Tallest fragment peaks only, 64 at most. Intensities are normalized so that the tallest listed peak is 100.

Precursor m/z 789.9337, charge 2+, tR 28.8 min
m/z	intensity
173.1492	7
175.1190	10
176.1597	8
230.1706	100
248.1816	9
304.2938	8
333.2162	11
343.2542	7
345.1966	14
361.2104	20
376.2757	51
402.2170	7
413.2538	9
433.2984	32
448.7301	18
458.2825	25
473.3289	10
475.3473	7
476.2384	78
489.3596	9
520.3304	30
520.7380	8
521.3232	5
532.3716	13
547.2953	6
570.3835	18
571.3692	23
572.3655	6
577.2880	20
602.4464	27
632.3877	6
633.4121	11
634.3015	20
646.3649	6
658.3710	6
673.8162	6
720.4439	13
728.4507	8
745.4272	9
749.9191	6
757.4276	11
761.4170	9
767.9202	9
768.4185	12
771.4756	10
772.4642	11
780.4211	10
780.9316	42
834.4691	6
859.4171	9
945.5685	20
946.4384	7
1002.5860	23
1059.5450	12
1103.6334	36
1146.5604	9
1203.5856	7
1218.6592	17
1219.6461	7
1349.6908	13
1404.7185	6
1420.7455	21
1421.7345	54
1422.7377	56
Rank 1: (+229.16)-MDTGPQSLSGK(+229.16) - firm, 99%
Chemical formula: C61[13C]8H117N15[15N]2O22S | Share of listed intensity explained: 51% | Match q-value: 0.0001 | Protein: General transcription factor IIF subunit 1 (Gtf2f1, Q6AY96) | Protein's organism: Rattus norvegicus | Measured neutral mass: 1577.853 Da | Stretches of unproven order: P5-Q6
Assigned peaks:
230.1706 → cleaved tag
333.2162 → a1
361.2104 → b1
376.2757 → y1
433.2984 → y2
476.2384 → b2
520.3304 → y3
577.2880 → b3
633.4121 → y4
634.3015 → b4
720.4439 → y5
780.9316 → parent-H2O^2
859.4171 → b6
945.5685 → y7
946.4384 → b7
1002.5860 → y8
1059.5450 → b8
1103.6334 → y9
1146.5604 → b9
1203.5856 → b10
1218.6592 → y10
Probable co-eluting peptide: (+229.16)-TSEVVIGQC(+57.02)K(+229.16), charge 2, m/z 789.95; its peaks: b3 547.2953, b4 646.3649, b5 745.4272, y5 834.4691

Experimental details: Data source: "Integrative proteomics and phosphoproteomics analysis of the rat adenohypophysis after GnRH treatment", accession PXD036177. Species: Rattus norvegicus. The proteins were cleaved with trypsin. How were the spectra acquired? On Q Exactive HF, using HCD.